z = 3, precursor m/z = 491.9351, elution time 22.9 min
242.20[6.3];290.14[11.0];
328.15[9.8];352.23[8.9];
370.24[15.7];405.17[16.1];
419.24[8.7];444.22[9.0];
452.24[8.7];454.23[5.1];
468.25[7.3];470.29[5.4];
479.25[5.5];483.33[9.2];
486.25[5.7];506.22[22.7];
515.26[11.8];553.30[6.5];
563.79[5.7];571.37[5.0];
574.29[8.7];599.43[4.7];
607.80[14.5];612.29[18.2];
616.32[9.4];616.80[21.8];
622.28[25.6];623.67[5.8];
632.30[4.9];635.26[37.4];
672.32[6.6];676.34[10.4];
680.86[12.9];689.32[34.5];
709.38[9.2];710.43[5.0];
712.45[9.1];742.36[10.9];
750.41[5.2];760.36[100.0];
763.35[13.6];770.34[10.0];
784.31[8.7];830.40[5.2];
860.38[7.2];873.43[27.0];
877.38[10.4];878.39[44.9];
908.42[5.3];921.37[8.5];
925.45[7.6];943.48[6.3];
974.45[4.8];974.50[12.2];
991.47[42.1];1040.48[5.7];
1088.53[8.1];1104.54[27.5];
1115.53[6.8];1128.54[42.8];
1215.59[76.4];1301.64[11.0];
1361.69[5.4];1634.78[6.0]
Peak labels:
290.14 y2
370.24 b3
405.17 y3
483.33 b4
486.25 precursor-17^3+
506.22 y4
607.80 y10-18^2+
616.80 y10^2+
635.26 y5
680.86 y11^2+
763.35 y6
860.38 y7-18
878.39 y7
974.45 y8-17
991.47 y8
1104.54 y9
1215.59 y10-17
Ranked matches:
1. LKQLIDKETN[Deamidated]DR [98%]
Modified residues: deamidation on N10; Mass error: -0.0 ppm; Bonds covered: 10 of 11; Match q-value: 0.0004; Protein match: Desmoplakin (DSP, P15924); Location: 1486-1497; Precursor neutral mass: 1472.783 Da; Stretches of unproven order: D11-R12

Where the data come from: In terms of species, the sample is from Homo sapiens. Conditions of this sample: material: esophageal biopsy. Proteins were cut into peptides with trypsin. Analysis was carried out on timsTOF Pro 2.